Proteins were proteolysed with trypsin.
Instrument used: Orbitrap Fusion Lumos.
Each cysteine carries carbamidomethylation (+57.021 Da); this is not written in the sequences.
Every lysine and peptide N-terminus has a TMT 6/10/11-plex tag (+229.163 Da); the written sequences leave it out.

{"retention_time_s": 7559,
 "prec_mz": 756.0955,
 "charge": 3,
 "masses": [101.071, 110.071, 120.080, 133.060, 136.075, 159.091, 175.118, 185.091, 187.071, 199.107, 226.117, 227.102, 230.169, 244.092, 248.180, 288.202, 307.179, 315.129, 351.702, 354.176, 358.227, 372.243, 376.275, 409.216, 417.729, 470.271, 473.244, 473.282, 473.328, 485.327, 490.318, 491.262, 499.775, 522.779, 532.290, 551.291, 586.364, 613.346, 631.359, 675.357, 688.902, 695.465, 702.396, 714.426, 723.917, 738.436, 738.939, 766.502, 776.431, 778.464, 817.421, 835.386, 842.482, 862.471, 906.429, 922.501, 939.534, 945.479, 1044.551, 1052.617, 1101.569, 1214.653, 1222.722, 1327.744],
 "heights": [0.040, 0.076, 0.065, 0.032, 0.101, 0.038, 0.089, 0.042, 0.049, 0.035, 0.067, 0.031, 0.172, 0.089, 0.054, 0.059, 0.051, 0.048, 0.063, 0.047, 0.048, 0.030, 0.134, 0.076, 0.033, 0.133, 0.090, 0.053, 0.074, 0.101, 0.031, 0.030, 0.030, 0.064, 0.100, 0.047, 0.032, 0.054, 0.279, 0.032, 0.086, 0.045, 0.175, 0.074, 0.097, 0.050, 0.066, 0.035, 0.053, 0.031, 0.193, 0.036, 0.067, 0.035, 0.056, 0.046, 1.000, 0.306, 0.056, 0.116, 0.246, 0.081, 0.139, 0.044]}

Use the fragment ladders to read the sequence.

Precursor: m/z 756.0955; charge: 3+; neutral mass: 2265.265 Da.

y series from the C-terminal end, starting value H2O + H+ (19.018):
y1 175.118: +156.100 = R
y 473.282: +298.164 = an open gap
y 586.364: +113.082 = L/I
y 714.426: +128.062 = Q
y 842.482: +128.056 = Q
y 939.534: +97.052 = P
y 1052.617: +113.083 = L/I
y 1222.722: +170.105 = possibly A + V, or G + L/I
From the last y ion up to MH+: 1043.55 = an open gap

Here is the b series, read from the N-terminus and starting from a proton (1.007):
b1 358.227: +357.220 = Q with the terminal +229.16
b3 532.290: +174.063 = perhaps S + S
b4 631.359: +99.069 = V
b5 702.396: +71.037 = A
b6 817.421: +115.025 = D
b7 945.479: +128.058 = Q
b8 1044.551: +99.072 = V
b9 1101.569: +57.018 = G
b10 1214.653: +113.084 = L/I
b11 1327.744: +113.091 = L/I

These steps get as far as Q<174.063>VADQVGLLPQQL<298.164>R, leaving the gaps open. I and L are not distinguished.

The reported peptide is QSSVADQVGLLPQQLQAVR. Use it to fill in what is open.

Gap 174.063 -> SS (174.064)
Gap 298.164 -> QAV (298.164)
The whole peptide comes to 2265.264 Da, against 2265.265 measured.

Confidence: 99%
Annotated peaks: {"y8": 939.53, "b7": 945.48, "b4": 631.36, "b9": 1101.57, "b6": 817.42, "b5": 702.40, "tag ion": 230.17, "y11": 1222.72, "y8++": 470.27, "y9": 1052.62, "b3": 532.29, "y1": 175.12, "internal-DQ": 244.09, "b10": 1214.65, "y6": 714.43, "internal-PQ": 226.12, "y7": 842.48, "b8": 1044.55, "b4-H2O": 613.35, "y4": 473.28, "internal-AD": 187.07, "internal-ADQ": 315.13, "b1": 358.23, "internal-PQQ": 354.18, "y8-NH3": 922.50, "b11": 1327.74, "immonium Q": 101.07, "y5": 586.36}